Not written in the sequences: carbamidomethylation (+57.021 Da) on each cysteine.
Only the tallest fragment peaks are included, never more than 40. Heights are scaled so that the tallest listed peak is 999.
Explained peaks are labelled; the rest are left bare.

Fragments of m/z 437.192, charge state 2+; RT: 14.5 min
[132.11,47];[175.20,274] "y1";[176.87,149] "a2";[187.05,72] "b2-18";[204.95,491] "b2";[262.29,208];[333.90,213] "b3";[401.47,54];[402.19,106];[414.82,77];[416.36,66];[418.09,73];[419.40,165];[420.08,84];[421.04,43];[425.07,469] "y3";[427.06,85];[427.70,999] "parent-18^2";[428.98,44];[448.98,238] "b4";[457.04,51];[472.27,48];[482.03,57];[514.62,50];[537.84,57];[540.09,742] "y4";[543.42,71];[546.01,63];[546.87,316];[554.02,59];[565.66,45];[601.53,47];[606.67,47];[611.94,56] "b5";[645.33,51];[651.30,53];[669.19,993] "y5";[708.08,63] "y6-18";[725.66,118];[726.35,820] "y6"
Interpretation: FGEDYSR
Match confidence: 0.99
Elemental formula: C38H52N10O14
Explained intensity: 72%
Backbone bonds with an ion: 6 of 6
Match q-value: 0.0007
Protein match: Ribosome biogenesis GTPase A (C8U37_10814, A0A2T5IKU9)
Taxon: Trichococcus patagoniensis
Order taken from the database: none

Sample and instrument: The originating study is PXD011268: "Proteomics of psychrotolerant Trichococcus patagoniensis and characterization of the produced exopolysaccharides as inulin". Source species: Trichococcus patagoniensis. Experimental condition: strain: DSM 18806T; material: cells; treatment: growth at 0 °C; extract: French press lysate, in-gel tryptic digest; fraction: gel slice d. Digestion enzyme: trypsin. The fragmentation method was CID, and the measurements were made on LTQ Orbitrap. The fragment scans are low resolution (about ±0.5 m/z).